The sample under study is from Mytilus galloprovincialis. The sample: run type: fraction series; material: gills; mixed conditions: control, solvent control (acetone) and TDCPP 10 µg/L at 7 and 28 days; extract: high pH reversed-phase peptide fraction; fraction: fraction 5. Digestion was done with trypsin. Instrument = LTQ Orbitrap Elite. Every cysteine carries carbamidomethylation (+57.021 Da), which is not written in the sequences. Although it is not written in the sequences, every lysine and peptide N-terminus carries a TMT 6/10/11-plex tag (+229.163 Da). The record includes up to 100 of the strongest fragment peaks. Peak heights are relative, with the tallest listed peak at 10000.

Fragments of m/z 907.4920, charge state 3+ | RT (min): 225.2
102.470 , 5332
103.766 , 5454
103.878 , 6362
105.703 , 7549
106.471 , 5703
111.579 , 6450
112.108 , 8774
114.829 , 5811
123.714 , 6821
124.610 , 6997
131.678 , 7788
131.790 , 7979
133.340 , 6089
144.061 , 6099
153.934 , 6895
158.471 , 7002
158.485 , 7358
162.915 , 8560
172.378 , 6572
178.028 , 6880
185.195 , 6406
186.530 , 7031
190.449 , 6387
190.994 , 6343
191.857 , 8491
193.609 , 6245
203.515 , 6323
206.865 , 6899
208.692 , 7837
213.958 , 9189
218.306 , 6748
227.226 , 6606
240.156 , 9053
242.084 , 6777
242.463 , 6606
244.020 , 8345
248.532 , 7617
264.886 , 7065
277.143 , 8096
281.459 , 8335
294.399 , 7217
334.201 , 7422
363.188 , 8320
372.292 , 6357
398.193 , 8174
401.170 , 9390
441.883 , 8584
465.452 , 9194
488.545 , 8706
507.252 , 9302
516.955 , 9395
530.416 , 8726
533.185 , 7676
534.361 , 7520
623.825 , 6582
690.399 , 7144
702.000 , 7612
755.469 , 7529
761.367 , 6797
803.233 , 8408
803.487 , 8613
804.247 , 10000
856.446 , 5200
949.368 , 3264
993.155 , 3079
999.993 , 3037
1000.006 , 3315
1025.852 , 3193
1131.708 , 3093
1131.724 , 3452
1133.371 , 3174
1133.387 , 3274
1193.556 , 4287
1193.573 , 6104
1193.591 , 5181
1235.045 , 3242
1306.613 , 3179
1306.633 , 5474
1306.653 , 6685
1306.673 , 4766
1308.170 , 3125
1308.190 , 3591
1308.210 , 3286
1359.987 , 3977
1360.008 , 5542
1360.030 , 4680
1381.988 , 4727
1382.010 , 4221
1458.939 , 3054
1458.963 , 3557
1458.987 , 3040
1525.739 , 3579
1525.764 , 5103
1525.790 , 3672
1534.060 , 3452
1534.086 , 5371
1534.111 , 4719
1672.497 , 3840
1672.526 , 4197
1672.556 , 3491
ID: LQMEM(ox)DTVLQELQILQDAK, 0.35; alternatively LQM(ox)EMDTVLQELQILQDAK, 0.25
Localization is not certain.
Peak assignments for the leading candidate: 803.487 (y5), 690.399 (y4), 1306.653 (b9), 1193.573 (b8)